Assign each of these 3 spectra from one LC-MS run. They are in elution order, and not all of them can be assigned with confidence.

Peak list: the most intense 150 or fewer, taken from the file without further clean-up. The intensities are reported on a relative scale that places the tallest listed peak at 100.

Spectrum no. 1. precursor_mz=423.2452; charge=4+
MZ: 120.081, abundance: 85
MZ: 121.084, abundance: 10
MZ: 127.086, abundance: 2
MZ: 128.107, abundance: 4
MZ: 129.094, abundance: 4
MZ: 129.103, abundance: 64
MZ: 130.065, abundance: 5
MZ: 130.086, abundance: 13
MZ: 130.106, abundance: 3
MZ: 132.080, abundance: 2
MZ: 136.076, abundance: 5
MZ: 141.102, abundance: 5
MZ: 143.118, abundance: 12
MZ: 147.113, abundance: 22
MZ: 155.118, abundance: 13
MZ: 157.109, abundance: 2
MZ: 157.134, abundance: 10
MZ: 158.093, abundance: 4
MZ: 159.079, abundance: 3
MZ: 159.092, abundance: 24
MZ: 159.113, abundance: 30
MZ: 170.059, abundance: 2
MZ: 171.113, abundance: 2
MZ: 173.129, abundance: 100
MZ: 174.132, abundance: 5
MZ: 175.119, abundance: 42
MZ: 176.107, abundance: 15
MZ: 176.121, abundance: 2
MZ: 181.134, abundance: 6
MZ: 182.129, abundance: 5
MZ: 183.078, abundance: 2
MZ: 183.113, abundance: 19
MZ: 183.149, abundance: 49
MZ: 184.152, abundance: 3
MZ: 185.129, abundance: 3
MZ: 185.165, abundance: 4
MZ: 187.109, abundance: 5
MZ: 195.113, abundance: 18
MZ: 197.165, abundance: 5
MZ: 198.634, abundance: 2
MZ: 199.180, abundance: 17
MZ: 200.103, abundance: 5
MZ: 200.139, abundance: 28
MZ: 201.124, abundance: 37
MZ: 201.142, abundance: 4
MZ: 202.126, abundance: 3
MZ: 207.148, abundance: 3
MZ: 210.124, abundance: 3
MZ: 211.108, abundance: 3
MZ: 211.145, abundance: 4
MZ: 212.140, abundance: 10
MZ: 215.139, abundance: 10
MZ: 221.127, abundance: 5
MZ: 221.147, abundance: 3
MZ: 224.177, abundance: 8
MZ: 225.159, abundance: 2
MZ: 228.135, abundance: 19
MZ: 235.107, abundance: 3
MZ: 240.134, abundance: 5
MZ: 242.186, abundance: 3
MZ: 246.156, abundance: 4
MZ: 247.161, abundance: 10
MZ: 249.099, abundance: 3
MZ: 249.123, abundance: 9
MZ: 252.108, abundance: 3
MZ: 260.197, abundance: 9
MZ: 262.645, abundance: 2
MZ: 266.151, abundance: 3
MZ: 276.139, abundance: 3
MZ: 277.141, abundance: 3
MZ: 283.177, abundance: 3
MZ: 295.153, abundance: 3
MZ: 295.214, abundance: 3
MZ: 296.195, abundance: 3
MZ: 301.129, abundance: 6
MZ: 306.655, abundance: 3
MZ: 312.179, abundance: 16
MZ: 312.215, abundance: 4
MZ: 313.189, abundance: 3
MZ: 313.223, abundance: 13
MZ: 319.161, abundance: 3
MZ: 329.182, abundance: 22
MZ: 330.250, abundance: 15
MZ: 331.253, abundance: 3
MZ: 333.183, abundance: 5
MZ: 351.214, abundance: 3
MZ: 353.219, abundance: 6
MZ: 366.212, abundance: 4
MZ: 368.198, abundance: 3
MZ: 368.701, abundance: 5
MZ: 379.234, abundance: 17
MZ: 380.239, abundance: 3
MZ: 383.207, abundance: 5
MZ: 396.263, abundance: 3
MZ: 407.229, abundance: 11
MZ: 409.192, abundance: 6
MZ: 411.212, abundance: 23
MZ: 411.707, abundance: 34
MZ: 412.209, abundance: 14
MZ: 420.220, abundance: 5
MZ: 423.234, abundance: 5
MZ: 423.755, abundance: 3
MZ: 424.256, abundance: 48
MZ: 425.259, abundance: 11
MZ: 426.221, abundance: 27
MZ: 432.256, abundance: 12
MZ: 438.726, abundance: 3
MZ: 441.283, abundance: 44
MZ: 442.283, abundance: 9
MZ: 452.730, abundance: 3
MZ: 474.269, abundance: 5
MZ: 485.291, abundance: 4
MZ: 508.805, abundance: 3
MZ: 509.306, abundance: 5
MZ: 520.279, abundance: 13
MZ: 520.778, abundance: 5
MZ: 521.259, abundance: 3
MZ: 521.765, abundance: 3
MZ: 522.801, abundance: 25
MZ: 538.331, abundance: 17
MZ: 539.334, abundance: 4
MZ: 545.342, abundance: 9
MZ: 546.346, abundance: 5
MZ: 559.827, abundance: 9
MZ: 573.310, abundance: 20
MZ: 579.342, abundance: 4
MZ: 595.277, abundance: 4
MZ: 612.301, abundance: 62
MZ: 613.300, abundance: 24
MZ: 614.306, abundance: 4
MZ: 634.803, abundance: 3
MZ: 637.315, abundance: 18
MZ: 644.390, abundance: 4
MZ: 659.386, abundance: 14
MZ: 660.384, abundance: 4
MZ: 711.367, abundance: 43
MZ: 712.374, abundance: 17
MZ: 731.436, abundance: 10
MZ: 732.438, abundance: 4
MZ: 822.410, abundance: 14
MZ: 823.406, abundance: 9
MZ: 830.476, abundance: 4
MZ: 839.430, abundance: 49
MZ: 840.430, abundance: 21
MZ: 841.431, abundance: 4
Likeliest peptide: KLAQPITVQVWNHR (very strong, 99%)
Monoisotopic mass: 1688.9475 Da; Share of listed intensity explained: 35%; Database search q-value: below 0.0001; Source protein: Calpain-5 (Capn5, O08688); Position in protein: 572-585; Species: Mus musculus; Neutral mass: 1688.952 Da
Fragment assignments:
175.119	y1
312.179	y2
426.221	y3
612.301	y4
306.655	y4++
711.367	y5
839.430	y6
420.220	y6++
520.279	y8++
242.186	b2
313.223	b3
441.283	b4
221.147	b4++
538.331	b5
157.109	y1-H2O
158.093	y1-NH3
295.153	y2-NH3
409.192	y3-NH3
595.277	y4-NH3
822.410	y6-NH3
411.707	y6-NH3++
224.177	b2-H2O
225.159	b2-NH3
295.214	b3-H2O
296.195	b3-NH3
212.140	b4-H2O++
313.189	LAQ internal
329.182	TVQ internal
159.092	immonium W
176.121	y1 isotope
412.209	y6-NH3++ isotope
442.283	b4 isotope
520.778	y8++ isotope
539.334	b5 isotope
613.300	y4 isotope
614.306	y4 2nd isotope
712.374	y5 isotope
823.406	y6-NH3 isotope
840.430	y6 isotope
841.431	y6 2nd isotope

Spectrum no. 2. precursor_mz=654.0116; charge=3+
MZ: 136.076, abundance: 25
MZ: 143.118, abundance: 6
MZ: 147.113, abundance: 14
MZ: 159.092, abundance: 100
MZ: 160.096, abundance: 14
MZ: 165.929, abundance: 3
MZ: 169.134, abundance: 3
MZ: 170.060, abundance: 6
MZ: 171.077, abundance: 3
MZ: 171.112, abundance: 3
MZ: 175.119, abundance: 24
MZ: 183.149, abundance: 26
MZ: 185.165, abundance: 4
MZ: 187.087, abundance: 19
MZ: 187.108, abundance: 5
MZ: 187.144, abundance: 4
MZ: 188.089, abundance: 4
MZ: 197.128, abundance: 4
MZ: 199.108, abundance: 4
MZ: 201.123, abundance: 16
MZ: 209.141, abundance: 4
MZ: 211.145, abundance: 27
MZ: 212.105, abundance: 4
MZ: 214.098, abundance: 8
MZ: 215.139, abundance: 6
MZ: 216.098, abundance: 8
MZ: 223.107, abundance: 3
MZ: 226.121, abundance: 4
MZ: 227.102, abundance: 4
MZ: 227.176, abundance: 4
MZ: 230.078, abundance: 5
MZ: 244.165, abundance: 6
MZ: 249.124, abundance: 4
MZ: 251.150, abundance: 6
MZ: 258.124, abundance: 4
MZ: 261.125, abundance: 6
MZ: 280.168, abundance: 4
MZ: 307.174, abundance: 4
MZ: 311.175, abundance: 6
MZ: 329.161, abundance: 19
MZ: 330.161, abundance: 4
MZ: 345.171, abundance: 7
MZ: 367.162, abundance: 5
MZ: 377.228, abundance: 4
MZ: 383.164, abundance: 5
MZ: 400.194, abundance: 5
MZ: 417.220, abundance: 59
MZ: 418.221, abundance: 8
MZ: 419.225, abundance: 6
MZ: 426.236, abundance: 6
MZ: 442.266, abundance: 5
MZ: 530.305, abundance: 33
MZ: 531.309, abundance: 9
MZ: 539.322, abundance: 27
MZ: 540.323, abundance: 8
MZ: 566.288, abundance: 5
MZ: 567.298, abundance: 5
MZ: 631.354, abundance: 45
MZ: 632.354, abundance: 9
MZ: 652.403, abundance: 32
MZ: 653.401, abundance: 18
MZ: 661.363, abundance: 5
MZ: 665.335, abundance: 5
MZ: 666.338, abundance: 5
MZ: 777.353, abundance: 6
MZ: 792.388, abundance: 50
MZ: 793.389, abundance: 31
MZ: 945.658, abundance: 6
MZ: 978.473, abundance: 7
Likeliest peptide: IPLSQLLTSDNM[+15.9949]TINQR (strong, 90%)
Monoisotopic mass: 1959.0095 Da; Share of listed intensity explained: 41%; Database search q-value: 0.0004; Source protein: Extended synaptotagmin-2 (Esyt2, Q3TZZ7); Position in protein: 542-558; Species: Mus musculus; Neutral mass: 1959.013 Da
Fragment assignments:
175.119	y1
417.220	y3
530.305	y4
631.354	y5
211.145	b2
539.322	b5
652.403	b6
400.194	y3-NH3
307.174	y5-H2O++
183.149	a2
426.236	PLSQ internal
442.266	LSQL internal
418.221	y3 isotope
531.309	y4 isotope
540.323	b5 isotope
632.354	y5 isotope
653.401	b6 isotope

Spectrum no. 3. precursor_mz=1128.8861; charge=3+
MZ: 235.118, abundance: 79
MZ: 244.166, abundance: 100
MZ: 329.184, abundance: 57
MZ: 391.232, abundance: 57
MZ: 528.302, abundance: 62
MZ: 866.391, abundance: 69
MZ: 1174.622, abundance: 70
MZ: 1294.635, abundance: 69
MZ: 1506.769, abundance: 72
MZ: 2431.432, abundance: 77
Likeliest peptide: ISQIDDPHVGPAYIFGPDSNSGQVAQYHFPK (weak, 60%)
Neutral mass: 3383.636 Da
Fragment assignments:
244.166	y2
391.232	y3
528.302	y4
1174.622	y10
866.391	y16++
329.184	b3
1506.769	b14
235.118	PH internal

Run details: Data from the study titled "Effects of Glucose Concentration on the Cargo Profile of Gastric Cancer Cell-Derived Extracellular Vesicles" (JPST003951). Material from Mus musculus was analysed. Recorded for this sample: strain: GAN-KP gastric cancer cells; material: extracellular vesicles from conditioned medium. The proteins had been digested by trypsin. Data acquired on Q Exactive.